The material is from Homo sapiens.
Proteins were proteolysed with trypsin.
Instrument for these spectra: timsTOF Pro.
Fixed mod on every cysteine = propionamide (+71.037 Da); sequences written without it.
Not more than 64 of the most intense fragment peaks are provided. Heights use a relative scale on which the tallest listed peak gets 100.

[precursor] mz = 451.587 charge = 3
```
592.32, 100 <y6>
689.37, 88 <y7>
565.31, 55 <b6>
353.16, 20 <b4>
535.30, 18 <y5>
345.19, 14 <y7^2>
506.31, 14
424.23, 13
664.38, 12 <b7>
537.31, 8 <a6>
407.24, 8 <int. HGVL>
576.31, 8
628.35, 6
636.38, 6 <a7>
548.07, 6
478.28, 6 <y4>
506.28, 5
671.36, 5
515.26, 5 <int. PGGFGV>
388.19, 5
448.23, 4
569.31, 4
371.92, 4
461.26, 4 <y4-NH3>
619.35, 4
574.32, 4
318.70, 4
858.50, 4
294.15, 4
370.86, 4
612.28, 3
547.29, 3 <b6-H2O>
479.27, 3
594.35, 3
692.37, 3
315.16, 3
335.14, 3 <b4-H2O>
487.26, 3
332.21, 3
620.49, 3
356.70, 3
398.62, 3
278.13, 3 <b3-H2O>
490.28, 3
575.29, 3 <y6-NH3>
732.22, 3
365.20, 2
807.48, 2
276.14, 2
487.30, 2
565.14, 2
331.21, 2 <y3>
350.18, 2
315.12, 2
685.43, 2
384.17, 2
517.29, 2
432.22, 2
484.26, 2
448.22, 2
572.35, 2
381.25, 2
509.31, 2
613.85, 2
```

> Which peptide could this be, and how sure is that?
SAHGVLVPGGFGVR - 99%

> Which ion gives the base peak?
The peak at m/z 592.32 belongs to y6, i.e. the last 6 residues (GGFGVR), charge 1+.

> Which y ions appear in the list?
y3, y4, y5, y6 and y7.

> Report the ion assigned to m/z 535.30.
The peak at m/z 535.30 is assigned to y5, which represents the last 5 residues (GFGVR), charge 1+.

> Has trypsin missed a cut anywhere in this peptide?
Missed sites: 0.